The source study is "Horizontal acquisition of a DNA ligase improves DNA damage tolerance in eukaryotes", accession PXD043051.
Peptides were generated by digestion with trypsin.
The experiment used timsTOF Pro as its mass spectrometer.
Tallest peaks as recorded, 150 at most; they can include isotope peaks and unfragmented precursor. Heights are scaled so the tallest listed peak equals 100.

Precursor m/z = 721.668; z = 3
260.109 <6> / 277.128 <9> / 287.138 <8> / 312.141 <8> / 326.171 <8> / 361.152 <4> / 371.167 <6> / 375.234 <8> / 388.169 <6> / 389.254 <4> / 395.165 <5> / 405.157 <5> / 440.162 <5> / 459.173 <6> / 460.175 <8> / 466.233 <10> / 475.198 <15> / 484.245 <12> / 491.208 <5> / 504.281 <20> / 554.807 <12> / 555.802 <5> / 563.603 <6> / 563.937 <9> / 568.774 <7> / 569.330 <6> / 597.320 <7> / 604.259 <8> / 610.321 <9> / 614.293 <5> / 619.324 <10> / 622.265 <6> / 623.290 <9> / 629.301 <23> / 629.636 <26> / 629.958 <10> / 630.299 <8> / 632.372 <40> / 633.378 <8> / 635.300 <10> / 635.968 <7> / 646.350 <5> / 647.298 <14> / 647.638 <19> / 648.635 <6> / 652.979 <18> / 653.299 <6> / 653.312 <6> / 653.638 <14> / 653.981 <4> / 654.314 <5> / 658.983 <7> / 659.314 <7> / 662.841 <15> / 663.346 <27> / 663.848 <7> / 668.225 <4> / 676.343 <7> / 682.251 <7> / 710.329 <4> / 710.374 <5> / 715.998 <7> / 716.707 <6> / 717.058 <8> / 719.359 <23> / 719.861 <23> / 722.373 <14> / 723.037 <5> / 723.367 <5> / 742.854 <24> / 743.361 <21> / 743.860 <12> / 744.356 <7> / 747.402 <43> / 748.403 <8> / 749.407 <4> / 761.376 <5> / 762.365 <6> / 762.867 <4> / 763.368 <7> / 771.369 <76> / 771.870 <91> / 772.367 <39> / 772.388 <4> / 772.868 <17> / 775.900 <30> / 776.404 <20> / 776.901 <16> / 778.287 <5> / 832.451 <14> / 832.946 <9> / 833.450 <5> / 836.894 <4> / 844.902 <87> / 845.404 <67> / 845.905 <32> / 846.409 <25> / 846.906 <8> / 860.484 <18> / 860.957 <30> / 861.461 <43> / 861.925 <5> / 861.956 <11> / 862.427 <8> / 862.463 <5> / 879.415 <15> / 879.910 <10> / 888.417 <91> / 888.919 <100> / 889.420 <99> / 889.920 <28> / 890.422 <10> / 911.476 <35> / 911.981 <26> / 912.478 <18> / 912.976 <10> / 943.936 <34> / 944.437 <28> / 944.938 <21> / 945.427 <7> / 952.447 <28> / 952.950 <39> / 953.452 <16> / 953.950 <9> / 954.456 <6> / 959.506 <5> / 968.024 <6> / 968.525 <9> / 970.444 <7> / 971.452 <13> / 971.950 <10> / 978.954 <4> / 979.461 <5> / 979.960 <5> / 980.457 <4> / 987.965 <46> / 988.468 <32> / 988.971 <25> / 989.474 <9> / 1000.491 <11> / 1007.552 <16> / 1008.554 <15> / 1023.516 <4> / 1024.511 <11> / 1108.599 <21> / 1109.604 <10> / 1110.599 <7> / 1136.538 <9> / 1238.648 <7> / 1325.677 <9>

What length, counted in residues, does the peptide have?
19 residues in total.

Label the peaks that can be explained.
375.23 y3 +LSR
504.28 y4 +E
632.37 y5 +K
747.40 y6 +D
860.48 y7 +L
1007.55 y8 +F
1108.60 y9 +T
554.81 y9^2
619.32 y10^2 +E
662.84 y11^2 +S
742.85 y12^2 +C(+57.02)
771.37 y13^2 +G
844.90 y14^2 +F
888.42 y15^2 +S
952.45 y16^2 +Q
635.30 y16^3
987.97 y17^2 +A
658.98 y17^3
260.11 b3 +GMA
388.17 b4 +Q
475.20 b5 +S
622.27 b6 +F
610.32 y10-18^2
762.37 y13-18^2
879.42 y15-18^2
943.94 y16-17^2
978.95 y17-18^2
604.26 b6-18
716.00 prec-17^3
287.14 int AQS
633.38 y5+i
659.31 y17^3+i
743.36 y12^2+i
743.86 y12^2+2i
744.36 y12^2+3i
748.40 y6+i
749.41 y6+2i
762.87 y13-18^2+i
763.37 y13-18^2+2i
771.87 y13^2+i
772.37 y13^2+2i
772.87 y13^2+3i
845.40 y14^2+i
845.91 y14^2+2i
846.41 y14^2+3i
879.91 y15-18^2+i
888.92 y15^2+i
889.42 y15^2+2i
889.92 y15^2+3i
944.44 y16-17^2+i
944.94 y16-17^2+2i
952.95 y16^2+i
953.45 y16^2+2i
953.95 y16^2+3i
979.46 y17-18^2+i
979.96 y17-18^2+2i
980.46 y17-18^2+3i
988.47 y17^2+i
988.97 y17^2+2i
989.47 y17^2+3i
1008.55 y8+i
1109.60 y9+i
1110.60 y9+2i

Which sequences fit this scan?
GMAQSFGC(+57.02)SETFLDKELSR [secure]